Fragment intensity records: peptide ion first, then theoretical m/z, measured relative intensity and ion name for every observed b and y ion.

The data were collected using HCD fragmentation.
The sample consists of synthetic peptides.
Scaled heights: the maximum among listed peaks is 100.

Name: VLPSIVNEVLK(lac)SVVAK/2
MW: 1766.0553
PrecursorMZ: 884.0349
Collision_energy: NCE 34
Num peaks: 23
147.11 34 y1
213.16 26 b2
218.15 34 y2
310.21 2 b3
317.22 32 y3
397.24 42 b4
416.29 16 y4
458.30 3 y8++
503.32 47 y5
510.33 5 b5
609.40 2 b6
703.43 43 y6
777.96 28 y14++
816.52 55 y7
852.48 18 b8
915.59 48 y8
951.55 1 b9
1044.63 33 y9
1158.67 100 y10
1257.74 81 y11
1370.83 16 y12
1457.86 21 y13
1554.91 25 y14

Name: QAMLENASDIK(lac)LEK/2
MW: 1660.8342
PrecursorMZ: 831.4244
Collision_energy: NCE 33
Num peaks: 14
147.11 100 y1
200.10 84 b2
276.16 45 y2
331.14 94 b3
389.24 55 y3
589.36 76 y4
702.44 27 y5
817.47 25 y6
904.50 60 y7
975.54 52 y8
1089.58 65 y9
1218.62 87 y10
1331.71 28 y11
1462.75 25 y12

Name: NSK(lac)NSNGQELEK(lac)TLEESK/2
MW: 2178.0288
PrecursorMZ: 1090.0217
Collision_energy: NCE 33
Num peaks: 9
147.11 16 y1
234.14 47 y2
363.19 35 y3
402.20 100 b3
492.23 45 y4
605.31 48 y5
706.36 56 y6
906.48 25 y7
1148.60 49 y9